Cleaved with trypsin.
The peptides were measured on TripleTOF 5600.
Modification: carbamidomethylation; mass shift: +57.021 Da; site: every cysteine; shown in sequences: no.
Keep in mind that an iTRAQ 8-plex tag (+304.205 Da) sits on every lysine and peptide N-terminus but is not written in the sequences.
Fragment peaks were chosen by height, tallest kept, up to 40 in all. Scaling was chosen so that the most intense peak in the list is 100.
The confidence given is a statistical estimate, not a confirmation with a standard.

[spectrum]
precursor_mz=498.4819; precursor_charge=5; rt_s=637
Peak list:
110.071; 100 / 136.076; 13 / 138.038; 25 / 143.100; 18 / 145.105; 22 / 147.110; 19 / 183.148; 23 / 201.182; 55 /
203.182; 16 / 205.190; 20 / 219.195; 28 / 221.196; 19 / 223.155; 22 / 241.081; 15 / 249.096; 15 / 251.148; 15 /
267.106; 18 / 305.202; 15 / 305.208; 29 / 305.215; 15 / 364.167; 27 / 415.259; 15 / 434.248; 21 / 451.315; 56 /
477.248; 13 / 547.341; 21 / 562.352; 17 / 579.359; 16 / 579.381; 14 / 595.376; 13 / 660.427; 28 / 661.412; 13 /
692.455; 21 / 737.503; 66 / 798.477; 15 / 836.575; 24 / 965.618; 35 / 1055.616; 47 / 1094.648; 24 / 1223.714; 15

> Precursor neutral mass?
2487.373 Da, calculated as (m/z − 1.00728) × 5.

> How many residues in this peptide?
13 residues long.

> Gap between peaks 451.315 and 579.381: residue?
The match is glutamine (Q): gap 128.066, residue mass 128.059.

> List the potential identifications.
KVEEEPIPEHIQK
Certainty: high

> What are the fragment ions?
110.071 -> immonium H | 223.155 -> int HI-CO | 249.096 -> int EH-H2O | 251.148 -> int HI | 267.106 -> int EH | 415.259 -> y4^2 | 451.315 -> y1 | 562.352 -> y2-NH3 | 579.381 -> y2 | 692.455 -> y3 | 737.503 -> b1 | 836.575 -> b2 | 965.618 -> b3 | 1055.616 -> y6 | 1094.648 -> b4 | 1223.714 -> b5

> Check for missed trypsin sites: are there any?
1, located after K1.

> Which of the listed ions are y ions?
y1, y2, y3, y4 and y6.